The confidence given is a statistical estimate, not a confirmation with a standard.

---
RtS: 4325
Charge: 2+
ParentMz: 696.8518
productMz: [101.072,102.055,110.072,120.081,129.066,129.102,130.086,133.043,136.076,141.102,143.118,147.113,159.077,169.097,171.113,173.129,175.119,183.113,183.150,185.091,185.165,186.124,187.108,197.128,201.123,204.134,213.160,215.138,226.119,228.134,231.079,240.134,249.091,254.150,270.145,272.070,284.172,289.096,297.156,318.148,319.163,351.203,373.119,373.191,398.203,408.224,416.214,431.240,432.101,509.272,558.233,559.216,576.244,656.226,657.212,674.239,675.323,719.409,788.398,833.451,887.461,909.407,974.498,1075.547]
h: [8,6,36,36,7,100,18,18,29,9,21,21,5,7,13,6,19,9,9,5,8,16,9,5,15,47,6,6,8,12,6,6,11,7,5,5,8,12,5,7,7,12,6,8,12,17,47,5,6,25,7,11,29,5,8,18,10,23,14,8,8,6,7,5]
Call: GLM[Oxidation]TSVLVC[Carbamidomethyl]PDGK
Estimated confidence: 90%
Calculated monoisotopic mass: 1391.6789 Da
Error: +7.3 ppm
Bond coverage: 10 of 12
Protein's organism: Homo sapiens
Residues whose order the peaks leave open: G1-L2, L7-V8
Ions assigned: 129.10 y1-18, 130.09 y1-17, 133.04 Imm-C(cam), 143.12 a2, 147.11 y1, 171.11 b2, 186.12 y2-18, 187.11 y2-17, 204.13 y2, 254.15 b3-64, 318.15 b3, 319.16 y3, 373.12 int(C[Carbamidomethyl]PD), 373.19 int(LVC[Carbamidomethyl]), 398.20 y4-18, 416.21 y4, 558.23 y5-18, 559.22 y5-17, 576.24 y5, 788.40 y7, 887.46 y8, 974.50 y9, 1075.55 y10

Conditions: organism=Homo sapiens. Which fragmentation method? HCD.